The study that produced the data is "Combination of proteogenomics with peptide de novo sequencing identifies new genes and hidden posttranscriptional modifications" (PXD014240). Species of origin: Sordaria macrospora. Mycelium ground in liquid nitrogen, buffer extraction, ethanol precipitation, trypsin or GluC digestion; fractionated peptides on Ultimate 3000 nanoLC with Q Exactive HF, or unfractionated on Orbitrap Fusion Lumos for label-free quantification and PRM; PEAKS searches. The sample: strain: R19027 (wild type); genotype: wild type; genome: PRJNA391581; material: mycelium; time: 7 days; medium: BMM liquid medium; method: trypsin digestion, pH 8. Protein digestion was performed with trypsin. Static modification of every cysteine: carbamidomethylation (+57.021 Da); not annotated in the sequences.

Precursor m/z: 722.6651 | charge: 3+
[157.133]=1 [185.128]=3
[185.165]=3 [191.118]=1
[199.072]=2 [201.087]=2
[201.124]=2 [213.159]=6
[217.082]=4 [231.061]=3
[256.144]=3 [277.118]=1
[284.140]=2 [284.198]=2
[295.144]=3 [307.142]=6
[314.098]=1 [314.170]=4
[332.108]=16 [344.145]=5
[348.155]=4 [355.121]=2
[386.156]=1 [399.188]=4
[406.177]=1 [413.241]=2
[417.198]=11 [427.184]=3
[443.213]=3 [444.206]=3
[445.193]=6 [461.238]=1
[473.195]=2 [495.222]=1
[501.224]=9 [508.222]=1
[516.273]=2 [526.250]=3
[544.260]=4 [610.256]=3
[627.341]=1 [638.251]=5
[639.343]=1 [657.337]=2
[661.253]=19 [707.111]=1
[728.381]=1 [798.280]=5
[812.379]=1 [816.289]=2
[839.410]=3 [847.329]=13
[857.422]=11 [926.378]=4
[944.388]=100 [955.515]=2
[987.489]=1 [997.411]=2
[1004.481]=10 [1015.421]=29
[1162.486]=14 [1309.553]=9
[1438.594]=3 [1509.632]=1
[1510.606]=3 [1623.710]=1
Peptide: TN(+0.98)DIVLAEFFAPWCGHCK, probability 0.98
PTMs: deamidation on N2 | Calculated mass: 2164.9710 Da | From protein: Protein disulfide-isomerase (SMACR_00384, A0A8S8ZR77) | Protein positions: 37-54 | Neutral mass: 2164.973 Da
Interpreted peaks: 944.388 = y7 | 1015.421 = y8 | 661.253 = y5 | 332.108 = b3 | 1162.486 = y9 | 847.329 = y6 | 857.422 = b8 | 417.198 = a4 | 1004.481 = b9 | 1309.553 = y10 | 501.224 = y4 | 307.142 = y2 | 213.159 = int(IV) | 445.193 = b4 | 638.251 = int(PWCGH) | 798.280 = int(PWCGHC) | 344.145 = int(N(+0.98)DI) | 314.170 = int(LAE) | 217.082 = b2 | 348.155 = int(AEF) | 544.260 = b5 | 185.128 = int(LA) | 839.410 = b8-H2O | 185.165 = int(IV-CO) | 231.061 = int(N(+0.98)D) | 443.213 = int(N(+0.98)DIV) | 256.144 = int(PW-CO) | 427.184 = b4-H2O | 295.144 = int(FF) | 526.250 = b5-H2O | 444.206 = y3 | 1438.594 = y11 | 201.087 = int(AE) | 284.140 = int(PW) | 199.072 = b2-H2O | 284.198 = int(VLA) | 657.337 = b6 | 413.241 = int(VLAE) | 314.098 = b3-H2O | 1509.632 = y12 | 639.343 = b6-H2O | 277.118 = int(EF) | 461.238 = int(LAEF) | 728.381 = b7 | 495.222 = int(AEFF) | 157.133 = int(LA-CO) | 508.222 = y8²⁺